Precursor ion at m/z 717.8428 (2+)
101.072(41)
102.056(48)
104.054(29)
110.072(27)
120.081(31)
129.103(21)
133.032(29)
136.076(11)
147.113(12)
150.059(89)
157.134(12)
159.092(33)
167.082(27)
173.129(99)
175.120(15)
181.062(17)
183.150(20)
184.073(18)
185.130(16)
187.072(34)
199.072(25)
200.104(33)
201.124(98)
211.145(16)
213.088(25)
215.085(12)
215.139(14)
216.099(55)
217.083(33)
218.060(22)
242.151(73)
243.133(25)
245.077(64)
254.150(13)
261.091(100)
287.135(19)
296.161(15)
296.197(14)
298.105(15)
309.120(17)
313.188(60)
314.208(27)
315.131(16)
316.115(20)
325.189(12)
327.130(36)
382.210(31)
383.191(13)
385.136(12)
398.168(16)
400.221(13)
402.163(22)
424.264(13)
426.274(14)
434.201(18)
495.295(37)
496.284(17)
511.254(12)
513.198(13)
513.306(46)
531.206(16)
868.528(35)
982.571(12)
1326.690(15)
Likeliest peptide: SIIQALESQADEM
Confidence: 90%
Lower-ranked matches: none
Elemental formula: C59H99N15O24S | Error: +0.2 ppm | Matched intensity: 44% | Backbone bonds with an ion: 4 of 12 | Observed mass: 1433.671 Da | Residues the ladder does not order: S1-I2, Q4-A5, L6-E12
Explained peaks: immonium Q (101.072); immonium E (102.056); immonium M (104.054); y1 (150.059); a2 (173.129); b2 (201.124); y2-H2O (261.091); SQA internal (287.135); b3-H2O (296.197); ADE-H2O internal (298.105); IQA internal (313.188); b3 (314.208); QAD internal (315.131); ADE internal (316.115); SQAD internal (402.163); IIQA internal (426.274); b5-H2O (495.295); b5-NH3 (496.284); b5 (513.306)

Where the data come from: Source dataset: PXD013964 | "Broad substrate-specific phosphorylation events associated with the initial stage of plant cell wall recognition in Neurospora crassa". In terms of species, the sample is from Neurospora crassa. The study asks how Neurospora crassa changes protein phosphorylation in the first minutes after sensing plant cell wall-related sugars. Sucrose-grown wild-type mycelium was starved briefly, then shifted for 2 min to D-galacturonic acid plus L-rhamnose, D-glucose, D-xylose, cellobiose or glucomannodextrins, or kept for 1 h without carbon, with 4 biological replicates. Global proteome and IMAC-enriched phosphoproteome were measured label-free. Experimental condition: strain: FGSC 2489; genotype: wild type; medium: Vogel's salts, pre-grown on 2% sucrose; treatment: D-xylose; dose: 2 mM; time: 2 minute. The digestion used trypsin. What were the spectra measured on? Q Exactive.